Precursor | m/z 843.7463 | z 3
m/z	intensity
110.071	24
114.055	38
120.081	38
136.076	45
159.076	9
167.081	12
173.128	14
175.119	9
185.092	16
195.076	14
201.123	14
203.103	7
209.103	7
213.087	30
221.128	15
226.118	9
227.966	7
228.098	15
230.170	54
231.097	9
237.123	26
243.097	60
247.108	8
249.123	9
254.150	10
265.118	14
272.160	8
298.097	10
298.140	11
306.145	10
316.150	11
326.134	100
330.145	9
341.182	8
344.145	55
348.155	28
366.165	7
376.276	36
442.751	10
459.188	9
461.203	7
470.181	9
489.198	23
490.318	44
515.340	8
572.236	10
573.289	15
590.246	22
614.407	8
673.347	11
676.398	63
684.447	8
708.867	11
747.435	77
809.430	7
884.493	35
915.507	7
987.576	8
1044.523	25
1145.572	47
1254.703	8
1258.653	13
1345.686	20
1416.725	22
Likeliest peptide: (+42.01)-AETYTFGTSLASITC(+57.02)HAWNK(+229.16)
Chance of being right: 0.99
Modifications: acetylation on the N-terminus, carbamidomethylation on C15 and a TMT 6/10/11-plex tag on K20 | Formula: C110[13C]4H170N27[15N]O35S | Calculated mass: 2528.2209 Da | Precursor mass error: -1.5 ppm | Backbone bonds with an ion: 13 of 19 | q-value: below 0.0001 | Protein match: Actin-related protein 2/3 complex subunit (Arpc1, O97182) | Organism: Drosophila melanogaster
Peak annotations: imm H = 110.071, b1 = 114.055, imm F = 120.081, imm Y = 136.076, internal GT = 159.076, internal SL-CO = 173.128, internal SL = 201.123, internal ET-CO = 203.103, internal HA = 209.103, internal ET-H2O = 213.087, internal TF-CO = 221.128, cleaved tag = 230.170, internal ET = 231.097, internal TY-CO = 237.123, b2 = 243.097, internal TY-H2O = 247.108, internal TF = 249.123, internal SLA-H2O = 254.150, internal TY = 265.118, internal SLA = 272.160, internal C(+57.02)H = 298.097, internal TFG = 306.145, a3 = 316.150, b3-H2O = 326.134, b3 = 344.145, internal TYT-H2O = 348.155, internal TYT = 366.165, y1 = 376.276, y5²⁺ = 442.751, internal TC(+57.02)HA = 470.181, b4-H2O = 489.198, y2 = 490.318, y7²⁺ = 573.289, b5-H2O = 590.246, y9²⁺ = 673.347, y3 = 676.398, y10²⁺ = 708.867, y4 = 747.435, y5 = 884.493, y6 = 1044.523, y7 = 1145.572, y8 = 1258.653, y9 = 1345.686, y10 = 1416.725

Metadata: Sample from Drosophila melanogaster. Recorded for this sample: material: embryos; time: 18-24 h after egg laying; extract: anti-HA immunoprecipitation; mixed conditions: BRWD3-HA IP and Oregon-R control IP, 3 replicates each. enzyme=trypsin. Fragmentation by HCD; spectra measured on Orbitrap Fusion.